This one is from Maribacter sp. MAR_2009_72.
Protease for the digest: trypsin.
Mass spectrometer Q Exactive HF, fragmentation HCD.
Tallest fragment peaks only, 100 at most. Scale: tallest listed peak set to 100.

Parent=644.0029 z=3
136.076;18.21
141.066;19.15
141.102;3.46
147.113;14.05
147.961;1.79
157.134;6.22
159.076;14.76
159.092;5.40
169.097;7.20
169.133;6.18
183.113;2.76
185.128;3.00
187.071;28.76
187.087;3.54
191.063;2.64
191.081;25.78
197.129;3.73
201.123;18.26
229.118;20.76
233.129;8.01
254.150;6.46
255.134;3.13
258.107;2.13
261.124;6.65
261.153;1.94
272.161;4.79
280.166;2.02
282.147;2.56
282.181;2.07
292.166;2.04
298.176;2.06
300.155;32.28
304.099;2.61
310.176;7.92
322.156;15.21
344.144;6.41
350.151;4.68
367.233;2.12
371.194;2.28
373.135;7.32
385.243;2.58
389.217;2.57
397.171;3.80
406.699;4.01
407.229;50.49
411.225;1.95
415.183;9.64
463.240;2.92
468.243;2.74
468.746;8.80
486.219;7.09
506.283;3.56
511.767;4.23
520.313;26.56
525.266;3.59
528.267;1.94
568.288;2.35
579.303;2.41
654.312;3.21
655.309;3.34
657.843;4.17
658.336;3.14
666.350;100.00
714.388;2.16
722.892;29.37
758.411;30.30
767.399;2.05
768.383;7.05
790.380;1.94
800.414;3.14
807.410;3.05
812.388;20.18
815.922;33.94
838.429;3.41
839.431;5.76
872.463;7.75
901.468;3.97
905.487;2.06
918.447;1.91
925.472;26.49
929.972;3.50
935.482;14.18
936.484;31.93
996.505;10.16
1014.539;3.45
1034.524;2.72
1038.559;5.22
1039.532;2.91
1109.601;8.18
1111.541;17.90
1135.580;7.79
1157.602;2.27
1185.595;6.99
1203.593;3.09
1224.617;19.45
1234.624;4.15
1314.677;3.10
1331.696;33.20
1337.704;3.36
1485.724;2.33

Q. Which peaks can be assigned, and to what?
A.
147.113 → y1
310.176 → y2
407.229 → y3
520.313 → y4
905.487 → y7
1034.524 → y8
1135.580 → y9
568.288 → y9^2
1331.696 → y11
666.350 → y11^2
722.892 → y12^2
758.411 → y13^2
815.922 → y14^2
872.463 → y15^2
929.972 → y16^2
187.071 → b2
300.155 → b3
415.183 → b4
486.219 → b5
292.166 → y2-H2O
389.217 → y3-H2O
1314.677 → y11-NH3
657.843 → y11-NH3^2
714.388 → y12-NH3^2
807.410 → y14-NH3^2
282.147 → b3-H2O
397.171 → b4-H2O
159.076 → a2
272.161 → a3
157.134 → int(AL-CO)
169.133 → int(PV-CO)
183.113 → int(VT-H2O)
185.128 → int(AL)
197.129 → int(PV)
201.123 → int(VT)
229.118 → int(DI)
233.129 → int(PY-CO)
261.124 → int(PY)
280.166 → int(PVT-H2O)
282.181 → int(ALP)
298.176 → int(PVT)
344.144 → int(DID)
136.076 → imm Y

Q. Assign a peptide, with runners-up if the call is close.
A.
1) ADIDALPVTERNDLPYK (99%)
Likely also present: YWPAIETYNK, 2+, precursor 642.82. Ions: y2 261.153, b2 350.151, y4 525.266, y5 654.312, y7 838.429, y8 935.482